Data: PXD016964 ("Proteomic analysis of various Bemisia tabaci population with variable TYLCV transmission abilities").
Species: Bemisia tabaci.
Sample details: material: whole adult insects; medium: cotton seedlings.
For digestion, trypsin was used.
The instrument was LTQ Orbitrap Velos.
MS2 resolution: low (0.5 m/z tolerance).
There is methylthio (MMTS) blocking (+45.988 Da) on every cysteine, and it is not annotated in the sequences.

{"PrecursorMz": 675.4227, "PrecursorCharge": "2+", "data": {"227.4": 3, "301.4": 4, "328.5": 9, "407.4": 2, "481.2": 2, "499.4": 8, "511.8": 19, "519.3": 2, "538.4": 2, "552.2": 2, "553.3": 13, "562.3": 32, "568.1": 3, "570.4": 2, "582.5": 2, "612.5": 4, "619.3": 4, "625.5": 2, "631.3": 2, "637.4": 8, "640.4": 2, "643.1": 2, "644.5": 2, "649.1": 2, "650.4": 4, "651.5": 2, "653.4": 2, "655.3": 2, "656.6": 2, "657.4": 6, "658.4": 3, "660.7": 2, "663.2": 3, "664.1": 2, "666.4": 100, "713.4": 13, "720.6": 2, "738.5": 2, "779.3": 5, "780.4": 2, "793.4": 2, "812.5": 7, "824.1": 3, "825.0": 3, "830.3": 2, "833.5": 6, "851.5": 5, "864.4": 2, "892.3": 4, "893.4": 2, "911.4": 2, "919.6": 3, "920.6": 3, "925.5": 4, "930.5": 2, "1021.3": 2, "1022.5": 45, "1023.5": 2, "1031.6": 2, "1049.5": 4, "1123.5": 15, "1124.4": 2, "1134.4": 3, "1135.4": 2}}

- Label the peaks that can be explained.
  301.4	y3
328.5	b3
481.2	y5-18
499.4	y5
511.8	y10^2
553.3	y11-18^2
562.3	y11^2
612.5	y6
619.3	b6-18
637.4	b6
666.4	precursor-18^2
713.4	y7
738.5	b7
812.5	y8
833.5	b8-18
851.5	b8
925.5	y9
1022.5	y10
1023.5	y10 iso1
1031.6	b10-18
1049.5	b10
1123.5	y11
1124.4	y11 iso1

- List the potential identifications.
  - ILTPLVTLPTPGK 0.99

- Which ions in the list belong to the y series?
  y3, y5, y6, y7, y8, y9, y10 and y11.

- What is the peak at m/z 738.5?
  The m/z 738.5 peak is b7, meaning the first 7 residues (ILTPLVT), charge 1+.

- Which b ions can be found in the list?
  b3, b6, b7, b8 and b10.

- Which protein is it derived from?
  VOC domain-containing protein (BEMITA_LOCUS9311, A0A9P0AH41), residues 223 to 235.